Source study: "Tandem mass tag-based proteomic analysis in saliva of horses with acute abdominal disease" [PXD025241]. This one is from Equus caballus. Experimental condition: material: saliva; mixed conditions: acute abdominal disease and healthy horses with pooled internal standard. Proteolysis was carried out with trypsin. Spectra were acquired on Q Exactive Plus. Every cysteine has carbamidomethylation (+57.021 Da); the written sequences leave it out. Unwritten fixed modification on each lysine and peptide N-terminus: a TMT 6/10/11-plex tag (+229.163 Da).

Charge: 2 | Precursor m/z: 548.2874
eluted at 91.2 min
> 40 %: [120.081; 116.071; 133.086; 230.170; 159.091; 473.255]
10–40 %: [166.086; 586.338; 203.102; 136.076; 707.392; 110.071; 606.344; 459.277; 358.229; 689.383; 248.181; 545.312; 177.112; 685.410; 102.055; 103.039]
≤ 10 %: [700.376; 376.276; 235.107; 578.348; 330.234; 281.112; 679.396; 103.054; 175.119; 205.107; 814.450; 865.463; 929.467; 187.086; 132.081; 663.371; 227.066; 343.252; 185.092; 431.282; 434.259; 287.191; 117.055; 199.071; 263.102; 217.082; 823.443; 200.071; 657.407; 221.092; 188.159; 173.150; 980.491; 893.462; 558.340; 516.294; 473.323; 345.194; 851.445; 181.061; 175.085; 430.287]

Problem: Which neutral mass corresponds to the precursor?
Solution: M = (m/z − 1.00728) × 2 = 1094.560 Da.

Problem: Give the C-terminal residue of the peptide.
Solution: P = proline.

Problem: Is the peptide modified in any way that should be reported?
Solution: No modification to report.

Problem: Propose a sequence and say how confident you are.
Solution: GATFTWSP (secure, 99%)

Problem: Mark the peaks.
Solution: [(120.08, "immonium F"), (116.07, "y(1)"), (230.17, "intact tag"), (159.09, "immonium W"), (203.10, "y(2)"), (707.39, "b(5)"), (606.34, "b(4)"), (459.28, "b(3)"), (358.23, "b(2)"), (689.38, "b(5)-H2O"), (578.35, "a(4)"), (330.23, "a(2)"), (679.40, "a(5)"), (185.09, "y(2)-H2O"), (431.28, "a(3)"), (287.19, "b(1)"), (980.49, "b(7)"), (893.46, "b(6)")]

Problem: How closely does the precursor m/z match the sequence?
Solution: Computed m/z 548.2873, giving +0.3 ppm error.

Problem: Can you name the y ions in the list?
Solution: y1 and y2.

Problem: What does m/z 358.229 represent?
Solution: mz=358.229; ion=b(2); description=the first 2 residues (GA), charge 1+